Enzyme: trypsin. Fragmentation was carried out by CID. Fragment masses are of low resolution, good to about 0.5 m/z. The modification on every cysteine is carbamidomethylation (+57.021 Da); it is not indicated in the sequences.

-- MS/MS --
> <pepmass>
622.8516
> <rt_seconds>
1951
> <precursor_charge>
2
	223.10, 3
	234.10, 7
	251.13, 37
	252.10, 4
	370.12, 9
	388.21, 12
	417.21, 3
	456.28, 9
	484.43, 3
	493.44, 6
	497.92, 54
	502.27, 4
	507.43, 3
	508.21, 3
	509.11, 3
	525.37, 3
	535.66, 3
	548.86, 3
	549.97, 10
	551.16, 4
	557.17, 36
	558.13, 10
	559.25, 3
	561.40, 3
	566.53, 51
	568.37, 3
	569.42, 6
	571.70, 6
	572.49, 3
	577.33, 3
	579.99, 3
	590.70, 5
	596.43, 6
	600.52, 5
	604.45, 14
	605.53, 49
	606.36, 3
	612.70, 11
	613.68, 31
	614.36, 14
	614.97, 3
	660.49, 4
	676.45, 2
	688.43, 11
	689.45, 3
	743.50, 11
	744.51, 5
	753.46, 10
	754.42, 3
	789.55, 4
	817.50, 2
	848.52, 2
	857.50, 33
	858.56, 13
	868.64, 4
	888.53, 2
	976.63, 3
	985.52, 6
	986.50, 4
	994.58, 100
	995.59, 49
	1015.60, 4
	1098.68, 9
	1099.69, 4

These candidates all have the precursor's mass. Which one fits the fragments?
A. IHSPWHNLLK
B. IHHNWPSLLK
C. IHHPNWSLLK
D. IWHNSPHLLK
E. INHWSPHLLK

Option: B; peptide: IHHNWPSLLK.

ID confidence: 99%
Fragment matches: 223.10 -> a2, 251.13 -> b2, 370.12 -> b3-H2O, 388.21 -> b3, 497.92 -> y8(2+), 502.27 -> b4, 549.97 -> b9(2+), 566.53 -> y9(2+), 613.68 -> parent-H2O(2+), 688.43 -> b5, 689.45 -> b5+i, 743.50 -> y6, 744.51 -> y6+i, 857.50 -> y7, 858.56 -> y7+i, 976.63 -> y8-H2O, 985.52 -> b8, 986.50 -> b8+i, 994.58 -> y8, 995.59 -> y8+i, 1098.68 -> b9, 1099.69 -> b9+i